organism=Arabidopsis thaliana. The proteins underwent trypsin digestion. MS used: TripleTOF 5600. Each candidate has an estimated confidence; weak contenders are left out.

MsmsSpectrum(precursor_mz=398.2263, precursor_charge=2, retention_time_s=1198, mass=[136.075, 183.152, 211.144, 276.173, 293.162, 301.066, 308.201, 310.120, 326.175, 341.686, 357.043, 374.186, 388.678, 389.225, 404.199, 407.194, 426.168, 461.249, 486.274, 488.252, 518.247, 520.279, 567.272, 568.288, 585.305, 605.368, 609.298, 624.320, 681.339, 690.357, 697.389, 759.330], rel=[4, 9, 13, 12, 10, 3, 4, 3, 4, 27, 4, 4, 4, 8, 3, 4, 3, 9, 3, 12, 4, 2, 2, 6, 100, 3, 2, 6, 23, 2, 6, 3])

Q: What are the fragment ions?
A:
ion	m/z
y2	276.173
y4	488.252
y5	585.305
y5^2	293.162
y6^2	341.686
b2	211.144
b3	308.201
b5	520.279
y5-NH3	568.288
a2	183.152
parent-H2O^2	389.225
internal-PPPD	407.194

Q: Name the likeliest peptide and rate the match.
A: LPPPDTR 90%

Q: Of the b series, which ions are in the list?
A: b2, b3 and b5.

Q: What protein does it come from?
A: DEAD-box ATP-dependent RNA helicase 12 (RH12, Q9M2E0), residues 106 to 112.

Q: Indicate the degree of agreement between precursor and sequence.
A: The error is +11.8 ppm, given a calculated m/z of 398.2216.